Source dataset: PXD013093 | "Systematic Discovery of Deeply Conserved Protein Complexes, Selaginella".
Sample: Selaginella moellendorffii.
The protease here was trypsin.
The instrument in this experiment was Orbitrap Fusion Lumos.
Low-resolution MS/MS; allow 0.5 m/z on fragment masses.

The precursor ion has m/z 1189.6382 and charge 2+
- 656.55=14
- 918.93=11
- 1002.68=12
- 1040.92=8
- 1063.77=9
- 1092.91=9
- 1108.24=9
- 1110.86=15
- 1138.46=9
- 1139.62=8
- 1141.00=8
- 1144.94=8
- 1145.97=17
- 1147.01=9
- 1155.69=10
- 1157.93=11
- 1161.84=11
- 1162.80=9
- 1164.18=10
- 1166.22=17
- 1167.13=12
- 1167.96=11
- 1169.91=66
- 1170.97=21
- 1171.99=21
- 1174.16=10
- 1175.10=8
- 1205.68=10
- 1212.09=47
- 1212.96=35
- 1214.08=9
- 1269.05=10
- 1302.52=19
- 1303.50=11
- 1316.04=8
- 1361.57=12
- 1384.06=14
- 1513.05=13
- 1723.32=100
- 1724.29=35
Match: GDLGAELPIEDVPLLQDEIITK
How sure: 90%
Mods: none
Elemental formula: C106H176N24O37
Intensity explained: 44%
Bonds covered: 6 of 21
From protein: Pyruvate kinase (SELMODRAFT_234345, D8SK58)
Taxon: Selaginella moellendorffii
Measured neutral mass: 2377.262 Da
Ion assignments: b7 = 656.55 | y16(2+) = 918.93 | b11 = 1110.86 | y10 = 1169.91 | y10+i = 1170.97 | y11 = 1269.05 | y12 = 1384.06 | y13 = 1513.05 | y15 = 1723.32 | y15+i = 1724.29